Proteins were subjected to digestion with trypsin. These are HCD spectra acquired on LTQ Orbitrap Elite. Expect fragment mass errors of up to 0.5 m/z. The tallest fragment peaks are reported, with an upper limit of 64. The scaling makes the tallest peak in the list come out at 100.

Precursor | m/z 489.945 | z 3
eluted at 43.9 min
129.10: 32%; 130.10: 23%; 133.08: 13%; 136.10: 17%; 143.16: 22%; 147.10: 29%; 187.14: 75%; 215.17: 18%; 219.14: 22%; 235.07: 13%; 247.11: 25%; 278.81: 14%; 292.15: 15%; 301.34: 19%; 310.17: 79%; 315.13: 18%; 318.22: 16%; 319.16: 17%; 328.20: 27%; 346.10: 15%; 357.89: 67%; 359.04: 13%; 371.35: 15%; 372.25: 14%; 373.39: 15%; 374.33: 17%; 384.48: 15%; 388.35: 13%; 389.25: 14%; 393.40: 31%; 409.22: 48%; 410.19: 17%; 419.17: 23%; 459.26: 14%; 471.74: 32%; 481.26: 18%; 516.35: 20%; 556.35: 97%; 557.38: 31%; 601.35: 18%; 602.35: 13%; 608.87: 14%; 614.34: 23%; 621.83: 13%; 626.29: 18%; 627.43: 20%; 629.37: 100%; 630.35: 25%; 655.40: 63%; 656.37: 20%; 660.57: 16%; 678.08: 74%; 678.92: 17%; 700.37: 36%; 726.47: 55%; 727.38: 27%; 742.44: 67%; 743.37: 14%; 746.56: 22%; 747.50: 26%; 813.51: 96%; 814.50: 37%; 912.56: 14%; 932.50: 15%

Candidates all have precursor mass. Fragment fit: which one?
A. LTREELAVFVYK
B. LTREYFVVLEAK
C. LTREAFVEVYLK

Candidate A.

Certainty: secure
Fragment matches: 147.10 y1 | 310.17 y2 | 409.22 y3 | 556.35 y4 | 278.81 y4^2+ | 655.40 y5 | 328.20 y5^2+ | 726.47 y6 | 627.43 y10^2+ | 678.08 y11^2+ | 215.17 b2 | 371.35 b3 | 629.37 b5 | 742.44 b6 | 813.51 b7 | 912.56 b8 | 129.10 y1-H2O | 292.15 y2-H2O | 187.14 a2 | 601.35 a5 | 136.10 imm(Y) | 410.19 y3 M+1 | 557.38 y4 M+1 | 630.35 b5 M+1 | 656.37 y5 M+1 | 727.38 y6 M+1 | 743.37 b6 M+1 | 814.50 b7 M+1